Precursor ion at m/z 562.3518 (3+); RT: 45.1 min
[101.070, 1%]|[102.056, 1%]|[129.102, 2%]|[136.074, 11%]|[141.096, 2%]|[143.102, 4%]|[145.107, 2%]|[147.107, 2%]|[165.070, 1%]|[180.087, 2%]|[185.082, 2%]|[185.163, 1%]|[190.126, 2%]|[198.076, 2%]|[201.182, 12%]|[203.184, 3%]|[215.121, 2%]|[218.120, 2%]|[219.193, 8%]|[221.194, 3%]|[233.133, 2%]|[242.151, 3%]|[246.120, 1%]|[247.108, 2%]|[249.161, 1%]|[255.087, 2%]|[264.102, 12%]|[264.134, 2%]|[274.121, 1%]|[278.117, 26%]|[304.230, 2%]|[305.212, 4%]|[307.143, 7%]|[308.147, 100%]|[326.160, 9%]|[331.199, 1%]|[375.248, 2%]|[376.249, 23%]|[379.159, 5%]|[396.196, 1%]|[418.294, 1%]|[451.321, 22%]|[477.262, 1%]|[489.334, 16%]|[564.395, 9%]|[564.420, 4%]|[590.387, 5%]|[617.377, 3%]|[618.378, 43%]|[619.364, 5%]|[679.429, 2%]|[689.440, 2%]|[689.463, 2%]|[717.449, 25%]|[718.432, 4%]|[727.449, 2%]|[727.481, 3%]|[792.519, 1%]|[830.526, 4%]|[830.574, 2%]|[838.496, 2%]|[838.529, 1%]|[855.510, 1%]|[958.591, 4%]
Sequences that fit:
* [iTRAQ8plex]-ALEVIQYLK[iTRAQ8plex] 99%
Mods: an iTRAQ 8-plex tag on the N-terminus and an iTRAQ 8-plex tag on K9; Elemental formula: C65[13C]14H133N17[15N]2O20; Monoisotopic mass: 1684.0385 Da; Error: -2.9 ppm; Matched intensity: 39%; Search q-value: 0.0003; Observed mass: 1684.034 Da; Order not fixed by the main ion series: none
Fragment matches: 451.321 y1, 564.395 y2, 855.510 y4, 376.249 b1, 489.334 b2, 618.378 b3, 717.449 b4, 830.526 b5, 958.591 b6, 838.496 y4-NH3, 590.387 a3, 101.070 Imm-Q, 102.056 Imm-E, 136.074 Imm-Y, 305.212 intact tag

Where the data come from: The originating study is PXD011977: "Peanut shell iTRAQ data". Organism(s): Arachis hypogaea. Sample conditions: run type: fraction series; material: shell; extract: high-pH reversed-phase peptide fraction; itraq channels: mixed treatment conditions. Protein digestion was performed with trypsin. Data acquired on TripleTOF 5600.